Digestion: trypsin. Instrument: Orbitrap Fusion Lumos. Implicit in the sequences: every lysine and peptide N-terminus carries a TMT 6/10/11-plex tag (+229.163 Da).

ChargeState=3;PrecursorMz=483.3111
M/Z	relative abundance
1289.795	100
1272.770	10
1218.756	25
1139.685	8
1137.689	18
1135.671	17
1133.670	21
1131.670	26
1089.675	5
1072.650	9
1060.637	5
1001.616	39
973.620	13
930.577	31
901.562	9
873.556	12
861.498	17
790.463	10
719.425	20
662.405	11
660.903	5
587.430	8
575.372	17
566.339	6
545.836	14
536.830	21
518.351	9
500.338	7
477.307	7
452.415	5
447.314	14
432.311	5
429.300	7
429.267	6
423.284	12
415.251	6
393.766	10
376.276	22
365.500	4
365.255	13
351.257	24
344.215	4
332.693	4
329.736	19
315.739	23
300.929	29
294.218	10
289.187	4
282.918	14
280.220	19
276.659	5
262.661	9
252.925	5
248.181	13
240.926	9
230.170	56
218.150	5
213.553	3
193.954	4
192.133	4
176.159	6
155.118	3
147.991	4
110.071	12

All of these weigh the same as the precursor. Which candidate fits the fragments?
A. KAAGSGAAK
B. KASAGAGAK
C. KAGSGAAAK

(A)
Ion types: b and y; matched: 18 for A, 12 for B and 12 for C.

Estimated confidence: confident
Annotated peaks: tag ion (230.170), b7 (1001.616), b6 (930.577), y1 (376.276), b8++ (536.830), y6 (719.425), b2++ (329.736), y4 (575.372), y8 (861.498), y2 (447.314), b3++ (365.255), a7 (973.620), b5 (873.556), y5 (662.405), b4++ (393.766), y7 (790.463), b1++ (294.218), b8 (1072.650), y3 (518.351), b1 (587.430), precursor-H2O+++ (477.307), y2-H2O (429.300), y3-H2O (500.338)